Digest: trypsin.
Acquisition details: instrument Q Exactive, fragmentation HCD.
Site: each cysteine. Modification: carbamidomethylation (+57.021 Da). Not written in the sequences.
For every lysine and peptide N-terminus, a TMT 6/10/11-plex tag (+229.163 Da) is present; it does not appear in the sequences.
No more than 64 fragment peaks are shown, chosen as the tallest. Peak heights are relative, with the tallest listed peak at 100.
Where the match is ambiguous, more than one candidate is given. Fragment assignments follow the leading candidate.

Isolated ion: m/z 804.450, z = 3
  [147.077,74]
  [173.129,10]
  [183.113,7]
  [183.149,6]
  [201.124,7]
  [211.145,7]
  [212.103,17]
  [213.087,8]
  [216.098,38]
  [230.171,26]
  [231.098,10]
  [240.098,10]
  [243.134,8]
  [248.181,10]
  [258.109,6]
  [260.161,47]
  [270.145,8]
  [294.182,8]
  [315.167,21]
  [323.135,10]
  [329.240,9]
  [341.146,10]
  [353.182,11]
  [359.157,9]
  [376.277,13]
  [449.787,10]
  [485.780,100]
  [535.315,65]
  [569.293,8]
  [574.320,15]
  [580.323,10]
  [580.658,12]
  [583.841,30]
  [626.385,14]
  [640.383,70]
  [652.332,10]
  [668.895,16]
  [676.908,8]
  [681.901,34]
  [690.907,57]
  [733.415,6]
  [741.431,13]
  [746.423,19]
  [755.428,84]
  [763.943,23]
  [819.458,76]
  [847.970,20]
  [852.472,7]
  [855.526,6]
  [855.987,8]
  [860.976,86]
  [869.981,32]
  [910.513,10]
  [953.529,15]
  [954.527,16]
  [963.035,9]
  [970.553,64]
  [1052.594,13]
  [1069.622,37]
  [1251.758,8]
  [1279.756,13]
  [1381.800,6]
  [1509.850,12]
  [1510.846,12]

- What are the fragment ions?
  y1 (147.077); y2 (260.161); y5 (574.320); b1 (329.240); b6 (855.526); b7 (970.553); b7(2+) (485.780); b8 (1069.622); b8(2+) (535.315); b9(2+) (583.841); b10 (1279.756); b10(2+) (640.383); b11(2+) (690.907); b12 (1509.850); b12(2+) (755.428); b13(2+) (819.458); b14(2+) (869.981); b16(2+) (963.035); y2-NH3 (243.134); b7-NH3 (953.529); b8-NH3 (1052.594); b11-H2O(2+) (681.901); b12-H2O(2+) (746.423); b14-H2O(2+) (860.976); b15-H2O(2+) (910.513); b16-NH3(2+) (954.527); a10 (1251.758); int. TV-CO (173.129); int. TV-H2O (183.113); int. PL-CO (183.149); int. TV (201.124); int. PL (211.145); int. TE-H2O (213.087); int. SQ (216.098); int. TE (231.098); int. EQ-H2O (240.098); int. EQ (258.109); int. VSQ (315.167); int. TEQ-H2O (341.146); int. TEQ (359.157); int. PLTEQ (569.293); tag ion (230.171); b12+i (1510.846)

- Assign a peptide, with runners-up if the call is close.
  VALRGEDVPLTEQTVSQVLQ [99%]

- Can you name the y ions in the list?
  y1, y2 and y5.

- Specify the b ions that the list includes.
  b1, b6, b7, b8, b9, b10, b11, b12, b13, b14 and b16.

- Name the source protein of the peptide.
  Coatomer subunit zeta-1 (COPZ1, P61923), residues 146 to 165.

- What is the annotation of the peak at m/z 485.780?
  Peak at m/z 485.780, assigned b7(2+): the first 7 residues (VALRGED), charge 2+.